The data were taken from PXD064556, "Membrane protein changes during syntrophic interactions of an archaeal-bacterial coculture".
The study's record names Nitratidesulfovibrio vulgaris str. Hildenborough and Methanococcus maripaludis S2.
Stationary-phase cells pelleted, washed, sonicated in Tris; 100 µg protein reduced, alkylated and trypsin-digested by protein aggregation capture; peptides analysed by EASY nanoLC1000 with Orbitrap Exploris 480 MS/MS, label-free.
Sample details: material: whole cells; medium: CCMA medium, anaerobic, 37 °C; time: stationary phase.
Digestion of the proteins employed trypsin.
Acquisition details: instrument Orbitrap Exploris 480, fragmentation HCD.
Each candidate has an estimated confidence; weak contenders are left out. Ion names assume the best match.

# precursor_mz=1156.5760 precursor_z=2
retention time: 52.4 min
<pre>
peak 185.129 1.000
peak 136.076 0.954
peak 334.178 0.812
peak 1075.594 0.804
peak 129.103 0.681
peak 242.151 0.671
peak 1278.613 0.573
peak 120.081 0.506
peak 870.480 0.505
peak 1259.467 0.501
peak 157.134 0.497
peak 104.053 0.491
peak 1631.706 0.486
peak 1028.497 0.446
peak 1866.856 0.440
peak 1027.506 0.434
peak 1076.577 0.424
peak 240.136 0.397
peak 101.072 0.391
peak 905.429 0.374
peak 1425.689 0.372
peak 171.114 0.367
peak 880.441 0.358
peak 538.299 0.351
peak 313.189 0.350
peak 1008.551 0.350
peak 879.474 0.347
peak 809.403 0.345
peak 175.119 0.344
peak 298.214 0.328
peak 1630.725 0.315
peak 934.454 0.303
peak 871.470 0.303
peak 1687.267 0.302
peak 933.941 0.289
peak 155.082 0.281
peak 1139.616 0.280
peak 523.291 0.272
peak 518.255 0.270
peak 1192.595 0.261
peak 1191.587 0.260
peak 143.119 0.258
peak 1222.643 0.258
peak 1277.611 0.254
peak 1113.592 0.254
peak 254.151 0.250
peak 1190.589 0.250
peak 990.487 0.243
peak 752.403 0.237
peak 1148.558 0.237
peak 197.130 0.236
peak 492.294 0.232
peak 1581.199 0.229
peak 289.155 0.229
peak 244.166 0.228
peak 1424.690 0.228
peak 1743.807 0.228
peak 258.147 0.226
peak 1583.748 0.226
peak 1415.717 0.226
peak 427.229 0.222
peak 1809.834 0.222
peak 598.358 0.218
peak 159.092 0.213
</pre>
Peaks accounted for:
* 104.053 = Imm-M
* 120.081 = Imm-F
* 136.076 = Imm-Y
* 143.119 = a2
* 171.114 = b2
* 175.119 = y1
* 334.178 = b3
* 492.294 = y4
* 809.403 = y7
* 880.441 = y8
* 1027.506 = y9
* 1190.589 = y10
* 1191.587 = y10 isotope
* 1192.595 = y10 2nd isotope
* 1277.611 = y11
* 1424.690 = y12
* 1425.689 = y12 isotope
Best match: VAYLGPEGTFSYFAGMEFLGR 90%
Mods: none; Formula: C109H154N24O30S; Cleavages seen: 10 of 20; Neutral mass: 2311.137 Da; Order not shown by the fragments: V1-A2, L4-T9, G15-E17, F18-G20